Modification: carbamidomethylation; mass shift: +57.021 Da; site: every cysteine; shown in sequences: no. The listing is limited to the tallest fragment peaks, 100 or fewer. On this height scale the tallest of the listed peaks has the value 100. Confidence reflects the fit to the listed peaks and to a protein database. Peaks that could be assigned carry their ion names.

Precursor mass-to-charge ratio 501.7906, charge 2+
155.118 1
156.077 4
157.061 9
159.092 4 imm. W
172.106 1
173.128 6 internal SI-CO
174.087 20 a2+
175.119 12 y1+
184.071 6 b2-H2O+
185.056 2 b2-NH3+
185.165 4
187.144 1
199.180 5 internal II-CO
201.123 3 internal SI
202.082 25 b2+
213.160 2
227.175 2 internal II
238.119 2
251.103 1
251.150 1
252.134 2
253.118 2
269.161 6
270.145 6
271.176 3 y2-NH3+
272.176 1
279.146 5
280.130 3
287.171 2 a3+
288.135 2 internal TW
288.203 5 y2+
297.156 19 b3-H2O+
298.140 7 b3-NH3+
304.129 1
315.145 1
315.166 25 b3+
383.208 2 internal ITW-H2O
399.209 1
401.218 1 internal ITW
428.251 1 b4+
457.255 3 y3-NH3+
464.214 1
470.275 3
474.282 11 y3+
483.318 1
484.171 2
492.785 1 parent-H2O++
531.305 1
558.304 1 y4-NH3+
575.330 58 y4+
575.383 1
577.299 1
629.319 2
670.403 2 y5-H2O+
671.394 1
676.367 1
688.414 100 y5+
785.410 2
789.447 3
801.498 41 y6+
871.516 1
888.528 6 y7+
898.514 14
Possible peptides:
* NSIITWIR	99%
Calculated mass: 1001.5658 Da; Intensity explained: 81%; Backbone bonds with an ion: 7 of 7; Neutral mass: 1001.567 Da; Stretches of unproven order: none

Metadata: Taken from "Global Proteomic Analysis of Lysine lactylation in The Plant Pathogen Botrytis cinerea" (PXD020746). Sample conditions: organism: Botrytis cinerea; strain: B05.10; material: mycelium; genotype: wild type; medium: YEPD; extract: anti-lactyllysine enriched tryptic peptides. The protease here was trypsin. These are HCD spectra acquired on Q Exactive HF.